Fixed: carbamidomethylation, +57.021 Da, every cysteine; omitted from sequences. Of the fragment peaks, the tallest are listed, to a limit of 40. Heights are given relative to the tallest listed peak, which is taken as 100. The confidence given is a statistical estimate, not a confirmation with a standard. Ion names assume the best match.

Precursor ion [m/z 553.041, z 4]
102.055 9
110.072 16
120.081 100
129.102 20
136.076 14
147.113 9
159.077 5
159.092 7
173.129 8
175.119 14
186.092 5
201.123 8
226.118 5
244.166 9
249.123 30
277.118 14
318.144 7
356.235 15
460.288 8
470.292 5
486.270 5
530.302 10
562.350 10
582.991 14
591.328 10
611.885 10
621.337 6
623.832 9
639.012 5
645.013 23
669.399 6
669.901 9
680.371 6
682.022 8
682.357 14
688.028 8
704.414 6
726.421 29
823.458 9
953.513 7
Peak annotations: 175.119 -> y1 +R, 356.235 -> y6++, 470.292 -> y8++ +LD, 562.350 -> y10++ +AL, 611.885 -> y11++ +V, 669.399 -> y12++ +D, 726.421 -> y13++ +N, 530.302 -> y14+++ +H, 823.458 -> y15++ +G, 582.991 -> y16+++ +T, 621.337 -> y17+++ +D, 645.013 -> y18+++ +A, 688.028 -> y19+++ +E, 277.118 -> b2 +FE, 249.123 -> a2, 159.077 -> TG internal, 102.055 -> imm E, 110.072 -> imm H, 120.081 -> imm F, 669.901 -> y12++ isotope
Potential peptides: {"FEADTGHNDVALLDLARPVR": 0.99}
Elemental formula: C96H153N29O31
Monoisotopic mass: 2208.1287 Da
Backbone bonds with an ion: 13 of 19
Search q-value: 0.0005
Neutral mass: 2208.135 Da
Stretches of unproven order: A11-L12, L13-D14, L15-V19

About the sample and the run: Protease for the digest: trypsin. The instrument was Q Exactive HF-X.